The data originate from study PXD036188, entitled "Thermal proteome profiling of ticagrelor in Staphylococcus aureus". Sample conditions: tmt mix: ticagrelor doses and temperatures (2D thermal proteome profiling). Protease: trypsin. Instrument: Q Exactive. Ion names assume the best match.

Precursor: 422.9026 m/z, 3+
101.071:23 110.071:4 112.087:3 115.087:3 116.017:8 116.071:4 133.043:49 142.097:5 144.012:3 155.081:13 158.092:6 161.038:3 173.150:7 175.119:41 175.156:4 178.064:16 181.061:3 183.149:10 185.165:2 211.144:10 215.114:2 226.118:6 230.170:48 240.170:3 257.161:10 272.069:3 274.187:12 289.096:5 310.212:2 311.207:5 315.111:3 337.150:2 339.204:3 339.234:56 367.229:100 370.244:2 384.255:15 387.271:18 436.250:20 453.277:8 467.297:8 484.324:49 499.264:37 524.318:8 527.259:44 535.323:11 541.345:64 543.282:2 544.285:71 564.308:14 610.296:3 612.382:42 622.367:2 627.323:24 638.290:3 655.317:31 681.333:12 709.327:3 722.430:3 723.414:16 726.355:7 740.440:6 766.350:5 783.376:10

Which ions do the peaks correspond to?
y1 +R (175.119); y2 +V (274.187); y3 +L (387.271); y4 +P (484.324); y5 +G (541.345); y6 +A (612.382); y7 +Q (740.440); b1 +[TMT6plex]-H (367.229); b2 +C[Carbamidomethyl] (527.259); b3 +Q (655.317); b4 +A (726.355); b5 +G (783.376); y1-NH3 (158.092); y2-NH3 (257.161); y3-NH3 (370.244); y4-NH3 (467.297); y5-NH3 (524.318); y7-NH3 (723.414); b3-NH3 (638.290); b4-NH3 (709.327); b5-NH3 (766.350); a1 (339.234); a2 (499.264); a3 (627.323); int. GP (155.081); int. PL-CO (183.149); int. PL (211.144); int. AGP (226.118); int. C[Carbamidomethyl]Q (289.096); int. PLV (310.212); int. AGPL (339.204); Q immonium (101.071); H immonium (110.071); R-NH3 immonium (112.087); C(cam) immonium (133.043); intact tag (230.170)

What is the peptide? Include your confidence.
[TMT6plex]-HC[Carbamidomethyl]QAGPLVR
Posterior probability: 99%
Next best: none in contention